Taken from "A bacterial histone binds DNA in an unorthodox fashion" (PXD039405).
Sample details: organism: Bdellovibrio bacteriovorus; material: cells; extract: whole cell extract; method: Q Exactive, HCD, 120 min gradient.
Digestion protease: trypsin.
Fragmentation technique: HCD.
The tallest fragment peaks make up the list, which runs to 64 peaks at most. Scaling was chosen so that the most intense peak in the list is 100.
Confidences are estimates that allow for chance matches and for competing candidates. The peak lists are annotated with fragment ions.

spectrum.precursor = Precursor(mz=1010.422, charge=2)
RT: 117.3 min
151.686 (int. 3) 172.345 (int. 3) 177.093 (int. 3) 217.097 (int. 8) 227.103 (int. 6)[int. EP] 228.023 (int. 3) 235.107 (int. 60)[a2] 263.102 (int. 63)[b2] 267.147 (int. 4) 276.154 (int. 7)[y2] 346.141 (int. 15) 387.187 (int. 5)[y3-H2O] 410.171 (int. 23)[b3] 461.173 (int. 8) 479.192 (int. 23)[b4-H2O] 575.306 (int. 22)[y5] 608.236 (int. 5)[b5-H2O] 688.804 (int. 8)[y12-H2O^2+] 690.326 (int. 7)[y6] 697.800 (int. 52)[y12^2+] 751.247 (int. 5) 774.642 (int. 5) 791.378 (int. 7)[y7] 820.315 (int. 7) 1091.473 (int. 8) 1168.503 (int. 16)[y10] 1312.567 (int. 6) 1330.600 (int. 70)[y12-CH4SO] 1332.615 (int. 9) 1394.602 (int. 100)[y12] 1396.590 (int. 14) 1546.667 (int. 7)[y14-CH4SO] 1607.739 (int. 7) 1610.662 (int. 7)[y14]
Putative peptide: DFFSEPETM(ox)ETDGLEEK, almost certain, 99%
Molecular formula: C86H126N18O36S | Explained intensity: 82% | Bonds covered: 8 of 16 | Observed mass: 2018.829 Da